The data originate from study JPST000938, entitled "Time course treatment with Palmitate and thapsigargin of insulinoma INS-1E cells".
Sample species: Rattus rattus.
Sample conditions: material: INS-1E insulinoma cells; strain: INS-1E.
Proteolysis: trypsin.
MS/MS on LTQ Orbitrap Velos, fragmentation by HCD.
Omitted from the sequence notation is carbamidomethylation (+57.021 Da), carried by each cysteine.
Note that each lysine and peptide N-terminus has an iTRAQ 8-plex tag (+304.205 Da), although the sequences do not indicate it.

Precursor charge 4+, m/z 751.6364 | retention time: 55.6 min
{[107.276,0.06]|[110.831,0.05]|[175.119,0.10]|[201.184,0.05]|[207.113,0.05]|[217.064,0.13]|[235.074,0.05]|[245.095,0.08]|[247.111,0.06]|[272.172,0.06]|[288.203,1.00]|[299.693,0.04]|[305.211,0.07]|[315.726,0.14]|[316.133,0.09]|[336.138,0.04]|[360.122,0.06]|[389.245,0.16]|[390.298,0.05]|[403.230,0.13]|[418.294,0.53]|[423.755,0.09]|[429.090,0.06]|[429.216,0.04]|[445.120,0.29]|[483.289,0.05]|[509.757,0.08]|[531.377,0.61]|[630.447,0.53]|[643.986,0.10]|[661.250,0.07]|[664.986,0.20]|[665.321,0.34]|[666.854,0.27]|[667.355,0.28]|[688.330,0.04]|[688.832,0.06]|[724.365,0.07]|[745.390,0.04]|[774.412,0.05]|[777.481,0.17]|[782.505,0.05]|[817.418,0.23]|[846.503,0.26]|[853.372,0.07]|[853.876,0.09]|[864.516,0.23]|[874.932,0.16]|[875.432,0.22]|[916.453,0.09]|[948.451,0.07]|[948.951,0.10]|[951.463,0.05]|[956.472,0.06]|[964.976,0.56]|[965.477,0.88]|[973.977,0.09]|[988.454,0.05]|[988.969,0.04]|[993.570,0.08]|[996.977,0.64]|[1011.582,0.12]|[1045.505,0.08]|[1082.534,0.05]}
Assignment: IIVM[Oxidation]SFPM[Oxidation]DSVDIGFRNQVDDIR [very high]
Error: +0.6 ppm
Source protein: Auxilin (Dnajc6, A0A8I6AMT9)
Location: 128-150
Order not fixed by the main ion series: S10-V11, I13-N17, Q18-D20
Fragment matches: y1 (175.12), internal-M[Oxidation]S-H2O (217.06), internal-M[Oxidation]S (235.07), internal-PM[Oxidation] (245.10), internal-VM[Oxidation] (247.11), y2 (288.20), whole tag (305.21), internal-PM[Oxidation]D (360.12), a1 (390.30), y3 (403.23), b1 (418.29), b2 (531.38), b3 (630.45), internal-PM[Oxidation]DSVD (661.25), y17+++ (664.99), y17+++ 13C (665.32), y11++ (666.85), y11++ 13C (667.36), y12++ (724.37), y6 (745.39), b4 (777.48), y14++ (817.42), b5-H2O (846.50), b5 (864.52), y15++ (874.93), y15++ 13C (875.43), y16-CH4SO++ (916.45), y16++ (948.45), y16++ 13C (948.95), y17-CH4SO++ (964.98), y17-CH4SO++ 13C (965.48), y17-NH3++ (988.45), y17-NH3++ 13C (988.97), b6-H2O (993.57), y17++ (996.98), b6 (1011.58)